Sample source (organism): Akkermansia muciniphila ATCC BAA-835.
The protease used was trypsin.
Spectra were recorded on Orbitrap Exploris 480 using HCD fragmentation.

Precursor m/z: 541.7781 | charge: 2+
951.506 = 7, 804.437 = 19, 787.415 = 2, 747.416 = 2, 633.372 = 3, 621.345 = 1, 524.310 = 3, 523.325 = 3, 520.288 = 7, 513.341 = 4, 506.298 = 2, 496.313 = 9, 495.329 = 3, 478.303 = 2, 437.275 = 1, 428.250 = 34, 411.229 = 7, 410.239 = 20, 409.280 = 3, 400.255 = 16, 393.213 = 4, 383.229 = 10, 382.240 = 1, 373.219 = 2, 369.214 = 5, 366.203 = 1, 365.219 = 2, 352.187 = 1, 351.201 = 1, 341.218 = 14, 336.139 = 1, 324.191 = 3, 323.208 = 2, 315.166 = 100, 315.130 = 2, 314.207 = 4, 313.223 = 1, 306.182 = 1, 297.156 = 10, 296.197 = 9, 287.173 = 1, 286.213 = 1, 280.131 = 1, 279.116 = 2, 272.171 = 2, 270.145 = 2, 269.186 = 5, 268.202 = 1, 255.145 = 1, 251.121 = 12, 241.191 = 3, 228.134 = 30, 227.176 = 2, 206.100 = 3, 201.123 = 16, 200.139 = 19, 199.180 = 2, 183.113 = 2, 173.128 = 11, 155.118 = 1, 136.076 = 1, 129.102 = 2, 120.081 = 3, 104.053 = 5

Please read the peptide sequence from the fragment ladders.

Since the precursor at m/z 541.7781 has charge 2+, its neutral mass is 1081.542 Da.

y ladder, starting at 19.018 for water plus a proton, read from the C-terminus:
y2 272.171: +253.153 = a gap consistent with P + R
y3 373.219: +101.048 = T
y4 520.288: +147.069 = F
y5 633.372: +113.084 = L/I
y6 747.416: +114.044 = N
y7 804.437: +57.021 = G
y8 951.506: +147.069 = F
The whole peptide (MH+) lies 131.04 above the last y ion, matching M

b fragments, read from the N-terminus, starting with one proton (1.007):
b2 279.116: +278.109 = a gap consistent with D + Y, or F + M
b3 336.139: +57.023 = G

Putting the steps together: MFGNLFT(253.153 Da). This is not a full sequence. Read L as L or I.

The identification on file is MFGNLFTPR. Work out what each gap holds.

253.153: PR, 253.154 by calculation
The peptide's calculated mass is 1081.538 Da.

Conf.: 0.99
Matched peaks: 272.171 y2 | 373.219 y3 | 520.288 y4 | 633.372 y5 | 747.416 y6 | 804.437 y7 | 951.506 y8 | 279.116 b2 | 336.139 b3 | 255.145 y2-17 | 787.415 y7-17 | 251.121 a2 | 104.053 M immonium | 120.081 F immonium